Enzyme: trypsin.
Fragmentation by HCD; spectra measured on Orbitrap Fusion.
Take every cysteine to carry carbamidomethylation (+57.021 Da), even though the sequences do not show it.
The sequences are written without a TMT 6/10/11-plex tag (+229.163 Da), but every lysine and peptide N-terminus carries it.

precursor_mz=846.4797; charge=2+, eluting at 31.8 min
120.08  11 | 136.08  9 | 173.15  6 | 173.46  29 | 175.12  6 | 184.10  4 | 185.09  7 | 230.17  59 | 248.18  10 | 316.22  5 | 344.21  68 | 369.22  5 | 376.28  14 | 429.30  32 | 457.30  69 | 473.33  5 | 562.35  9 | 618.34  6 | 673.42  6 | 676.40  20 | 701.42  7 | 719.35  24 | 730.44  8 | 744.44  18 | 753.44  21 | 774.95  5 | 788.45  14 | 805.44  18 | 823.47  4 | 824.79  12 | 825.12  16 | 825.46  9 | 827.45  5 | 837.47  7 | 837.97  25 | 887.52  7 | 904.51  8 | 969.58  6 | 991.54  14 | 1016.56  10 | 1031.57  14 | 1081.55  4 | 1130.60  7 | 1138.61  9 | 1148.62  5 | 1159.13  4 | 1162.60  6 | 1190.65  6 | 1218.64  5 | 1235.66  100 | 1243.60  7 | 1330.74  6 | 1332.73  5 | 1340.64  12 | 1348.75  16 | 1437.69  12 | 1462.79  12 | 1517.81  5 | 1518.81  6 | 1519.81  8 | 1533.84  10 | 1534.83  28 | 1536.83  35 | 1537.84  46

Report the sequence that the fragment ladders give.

Precursor at m/z 846.4797 and 2+, hence neutral mass 1690.945 Da.

y ladder from the C-terminus, baseline water + proton = 19.018:
y2 562.35: +543.33 = a mass that would fit K(+229.16) + W
y3 676.40: +114.05 = N
y4 805.44: +129.04 = E
y5 904.51: +99.07 = V
y6 991.54: +87.03 = S
y7 1138.61: +147.07 = F
y8 1235.66: +97.05 = P
y9 1348.75: +113.09 = L/I
End of the y ladder to MH+: 343.20 = N with the terminal +229.16

From the N-terminus, the b series, with one proton (1.007) as its origin:
b1 344.21: +343.20 = N with the terminal +229.16
b2 457.30: +113.09 = L/I
b4 701.42: +244.12 = a mass that would fit F + P, or L/I + M
b5 788.45: +87.03 = S
b6 887.52: +99.07 = V
b7 1016.56: +129.04 = E
b8 1130.60: +114.04 = N
Last b -> MH+ - H2O (whole peptide): 543.34 = a mass that would fit K(+229.16) + W

Reading, N- to C-terminus: NLPFSVEN<gap 543.33> (unresolved stretches are given as masses). L = Leu or Ile.

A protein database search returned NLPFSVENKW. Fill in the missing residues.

K(tmt)W weighs 543.337, for the gap of 543.33.
The peptide's calculated mass is 1690.945 Da.

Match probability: 99%
What each peak is:
mz,ion
562.35,y2
676.40,y3
805.44,y4
904.51,y5
991.54,y6
1138.61,y7
1235.66,y8
618.34,y8(2+)
1348.75,y9
344.21,b1
457.30,b2
701.42,b4
788.45,b5
887.52,b6
1016.56,b7
1130.60,b8
744.44,b9(2+)
1218.64,y8-NH3
1330.74,y9-H2O
316.22,a1
429.30,a2
673.42,a4
837.47,p-H2O(2+)
837.97,p-NH3(2+)
120.08,immonium F
230.17,tag ion